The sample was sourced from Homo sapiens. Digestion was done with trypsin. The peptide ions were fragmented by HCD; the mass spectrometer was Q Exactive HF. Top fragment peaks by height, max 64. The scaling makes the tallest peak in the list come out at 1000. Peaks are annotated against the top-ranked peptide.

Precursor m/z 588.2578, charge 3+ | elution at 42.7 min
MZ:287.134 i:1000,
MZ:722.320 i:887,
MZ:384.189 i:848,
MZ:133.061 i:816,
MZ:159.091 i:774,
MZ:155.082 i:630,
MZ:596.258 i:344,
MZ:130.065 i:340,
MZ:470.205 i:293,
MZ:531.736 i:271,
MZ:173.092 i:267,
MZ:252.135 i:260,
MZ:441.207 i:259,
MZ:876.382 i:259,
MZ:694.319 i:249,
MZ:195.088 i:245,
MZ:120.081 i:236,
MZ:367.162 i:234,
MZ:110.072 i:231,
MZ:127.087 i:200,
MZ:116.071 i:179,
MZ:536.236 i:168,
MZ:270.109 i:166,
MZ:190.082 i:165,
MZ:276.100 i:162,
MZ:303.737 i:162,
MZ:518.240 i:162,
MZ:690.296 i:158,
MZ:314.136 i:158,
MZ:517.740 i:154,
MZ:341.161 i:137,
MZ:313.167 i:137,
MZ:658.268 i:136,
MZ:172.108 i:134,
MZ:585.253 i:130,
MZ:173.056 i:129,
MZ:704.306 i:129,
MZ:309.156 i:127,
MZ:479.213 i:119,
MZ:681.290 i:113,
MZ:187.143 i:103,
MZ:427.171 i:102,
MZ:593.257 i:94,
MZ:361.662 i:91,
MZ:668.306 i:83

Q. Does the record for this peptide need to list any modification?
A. No reportable modification.

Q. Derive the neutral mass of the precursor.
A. 1761.752 Da; that is (m/z − 1.00728) times 3.

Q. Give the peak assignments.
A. y(3) = 287.13 | b(6) = 722.32 | y(4) = 384.19 | y(1) = 133.06 | immonium W = 159.09 | internal PG = 155.08 | b(10)++ = 596.26 | internal PGWE = 470.21 | b(9)++ = 531.74 | internal GPP = 252.14 | y(5) = 441.21 | b(8) = 876.38 | a(6) = 694.32 | b(2) = 195.09 | immonium F = 120.08 | y(4)-NH3 = 367.16 | immonium H = 110.07 | internal PG-CO = 127.09 | b(5) = 536.24 | y(3)-NH3 = 270.11 | y(2) = 190.08 | b(12)++ = 690.30 | b(3)-H2O = 314.14 | internal GWP = 341.16 | internal PGWEMG = 658.27 | y(2)-NH3 = 173.06 | b(6)-H2O = 704.31 | internal GPPG = 309.16 | b(4) = 479.21 | b(12)-H2O++ = 681.29 | b(6)++ = 361.66

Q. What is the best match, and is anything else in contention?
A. HGHFGWPGWEMGPPGN
P(correct): 0.99
Could also be: none in contention

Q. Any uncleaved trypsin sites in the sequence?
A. No missed cleavages.

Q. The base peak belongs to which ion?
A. Peak m/z 287.134 -> y(3): the last 3 residues (PGN), charge 1+.

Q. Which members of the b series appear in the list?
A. b2, b4, b5, b6, b8, b9, b10 and b12.